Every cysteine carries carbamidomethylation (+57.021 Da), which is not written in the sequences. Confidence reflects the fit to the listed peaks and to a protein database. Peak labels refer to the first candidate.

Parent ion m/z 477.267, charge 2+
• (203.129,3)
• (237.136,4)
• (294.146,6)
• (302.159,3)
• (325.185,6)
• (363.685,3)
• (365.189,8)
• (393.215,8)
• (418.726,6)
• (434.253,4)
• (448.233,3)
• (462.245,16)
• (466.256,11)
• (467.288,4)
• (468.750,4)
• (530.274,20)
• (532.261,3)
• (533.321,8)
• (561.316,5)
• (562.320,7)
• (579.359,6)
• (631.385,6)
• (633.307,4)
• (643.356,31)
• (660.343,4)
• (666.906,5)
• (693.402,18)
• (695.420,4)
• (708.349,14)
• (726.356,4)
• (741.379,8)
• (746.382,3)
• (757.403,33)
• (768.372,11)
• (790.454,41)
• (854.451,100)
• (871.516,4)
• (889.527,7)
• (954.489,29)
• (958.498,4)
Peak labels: 237.136 (int HV); 294.146 (y2+); 325.185 (int PNL); 365.189 (int NLH); 393.215 (y3+); 462.245 (int PNLH); 468.750 (parent-NH3++); 530.274 (y4+); 533.321 (a5+); 561.316 (b5+); 579.359 (y5-CH4SO+); 643.356 (y5+); 693.402 (y6-CH4SO+); 708.349 (int PNLHVM[Oxidation]); 757.403 (y6+); 790.454 (y7-CH4SO+); 854.451 (y7+)
Proposed sequence: VPNLHVM[Oxidation]K, very high, 99%
Mods: oxidation on M7
Calculated monoisotopic mass: 952.5164 Da
Bonds covered: 6 of 7
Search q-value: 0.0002
Cleavage: one end was not made by the enzyme

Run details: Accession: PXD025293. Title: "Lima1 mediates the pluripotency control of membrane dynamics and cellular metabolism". Taxonomy: Mus musculus. Sample details: treatment: proximity-dependent biotinylation of Lima1 interactors; extract: anti-biotin antibody enrichment of biotinylated peptides. The enzyme used for digestion was trypsin. The mass spectrometer used for acquisition was timsTOF Pro. Fragment m/z values are singly charged equivalents where a charge could be assigned, and as recorded otherwise.